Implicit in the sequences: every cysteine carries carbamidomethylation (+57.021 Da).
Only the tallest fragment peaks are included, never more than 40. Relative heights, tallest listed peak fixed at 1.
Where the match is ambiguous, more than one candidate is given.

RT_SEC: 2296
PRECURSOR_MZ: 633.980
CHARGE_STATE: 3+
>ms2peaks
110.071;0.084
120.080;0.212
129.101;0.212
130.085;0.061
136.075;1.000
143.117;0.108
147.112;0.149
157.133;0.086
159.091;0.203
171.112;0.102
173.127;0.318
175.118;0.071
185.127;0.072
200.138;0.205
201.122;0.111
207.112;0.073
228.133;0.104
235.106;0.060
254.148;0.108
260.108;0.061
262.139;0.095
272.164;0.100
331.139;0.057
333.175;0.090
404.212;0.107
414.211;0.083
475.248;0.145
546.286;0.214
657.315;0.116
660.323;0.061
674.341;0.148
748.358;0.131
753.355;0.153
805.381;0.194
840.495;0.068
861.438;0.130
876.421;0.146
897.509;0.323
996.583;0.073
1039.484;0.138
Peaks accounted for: 129.10 y1-H2O | 130.09 y1-NH3 | 136.08 imm(Y) | 147.11 y1 | 157.13 a2 | 185.13 b2 | 207.11 int YA-CO | 235.11 int YA | 262.14 y2 | 331.14 int AMQ | 333.18 y3 | 404.21 y4 | 475.25 y5 | 546.29 y6 | 657.32 y7-NH3 | 674.34 y7 | 748.36 b7 | 805.38 y8 | 861.44 b8 | 876.42 y9 | 1039.48 y10
Top hit: IAGQQSYIYAMQAAAADK (99%)
Mods: none; Chemical formula: C83H130N22O27S; Matched intensity: 57%; Backbone bonds with an ion: 12 of 17; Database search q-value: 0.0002; Observed mass: 1898.918 Da

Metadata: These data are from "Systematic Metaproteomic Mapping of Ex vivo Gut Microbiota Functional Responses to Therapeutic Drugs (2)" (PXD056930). The sample: organism: human gut metagenome; material: feces (ex vivo cultured gut microbiota). For digestion, trypsin was used. Instrument: Orbitrap Exploris 480; fragmentation: HCD.